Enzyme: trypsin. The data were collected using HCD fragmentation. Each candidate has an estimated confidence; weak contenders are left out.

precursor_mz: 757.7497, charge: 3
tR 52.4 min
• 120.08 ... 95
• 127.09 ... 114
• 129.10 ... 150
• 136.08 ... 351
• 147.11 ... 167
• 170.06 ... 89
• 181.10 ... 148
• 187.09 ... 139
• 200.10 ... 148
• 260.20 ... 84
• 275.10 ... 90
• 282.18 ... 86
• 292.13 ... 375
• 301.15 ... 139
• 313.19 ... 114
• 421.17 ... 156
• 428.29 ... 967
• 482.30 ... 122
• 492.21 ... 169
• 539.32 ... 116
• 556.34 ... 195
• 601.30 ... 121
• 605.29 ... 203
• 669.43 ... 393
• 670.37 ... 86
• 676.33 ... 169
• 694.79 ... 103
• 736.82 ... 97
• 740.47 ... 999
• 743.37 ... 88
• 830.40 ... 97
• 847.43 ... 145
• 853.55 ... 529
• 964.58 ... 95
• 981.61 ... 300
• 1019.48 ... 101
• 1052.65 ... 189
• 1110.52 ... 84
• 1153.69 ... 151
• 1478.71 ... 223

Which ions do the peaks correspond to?
740.47 (y7), 428.29 (y4), 853.55 (y8), 669.43 (y6), 292.13 (b2), 136.08 (Y immonium), 981.61 (y9), 605.29 (b5), 556.34 (y5), 1052.65 (y10), 676.33 (b6), 492.21 (b4), 147.11 (y1), 421.17 (b3), 1153.69 (y11), 129.10 (y1-H2O), 200.10 (int(AQ)), 847.43 (b7), 301.15 (int(TAQ)), 601.30 (b11-H2O 2+), 539.32 (y5-NH3), 313.19 (int(AQI)), 1019.48 (b9), 830.40 (b7-NH3), 964.58 (y9-NH3), 275.10 (b2-NH3), 282.18 (int(PAL)), 260.20 (y2)

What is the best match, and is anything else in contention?
#1 YQEALAK[+43.0058]GDVTAQIALQPALK | 99%

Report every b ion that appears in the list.
b2, b3, b4, b5, b6, b7 and b9.

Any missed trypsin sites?
No, none.

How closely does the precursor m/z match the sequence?
Theory gives m/z 757.7496; the error is then +0.1 ppm.